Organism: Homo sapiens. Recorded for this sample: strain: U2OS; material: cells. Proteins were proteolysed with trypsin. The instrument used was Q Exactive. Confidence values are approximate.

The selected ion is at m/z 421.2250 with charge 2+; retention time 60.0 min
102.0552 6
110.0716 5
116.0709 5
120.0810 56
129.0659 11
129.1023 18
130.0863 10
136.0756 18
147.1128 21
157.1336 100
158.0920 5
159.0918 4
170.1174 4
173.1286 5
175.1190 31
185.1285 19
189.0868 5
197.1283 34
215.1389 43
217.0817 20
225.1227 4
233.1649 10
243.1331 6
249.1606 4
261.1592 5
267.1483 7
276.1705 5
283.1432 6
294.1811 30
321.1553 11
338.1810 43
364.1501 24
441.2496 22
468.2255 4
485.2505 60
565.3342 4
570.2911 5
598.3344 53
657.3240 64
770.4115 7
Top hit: ALSEFFK
Match confidence: 99%
Modifications: none
Theoretical neutral mass: 840.4382 Da
Precursor mass error: -3.2 ppm
Matched intensity: 52%
Protein match: Isoform 8 of Filamin-B (FLNB, O75369-8)
Organism: Homo sapiens
Precursor neutral mass: 840.435 Da
Identified fragments: 147.1128 (y1+) | 294.1811 (y2+) | 441.2496 (y3+) | 570.2911 (y4+) | 657.3240 (y5+) | 770.4115 (y6+) | 185.1285 (b2+) | 129.1023 (y1-H2O+) | 130.0863 (y1-NH3+) | 276.1705 (y2-H2O+) | 157.1336 (a2+) | 189.0868 (internal SE-CO) | 217.0817 (internal SE) | 364.1501 (internal SEF) | 102.0552 (Imm-E) | 120.0810 (Imm-F)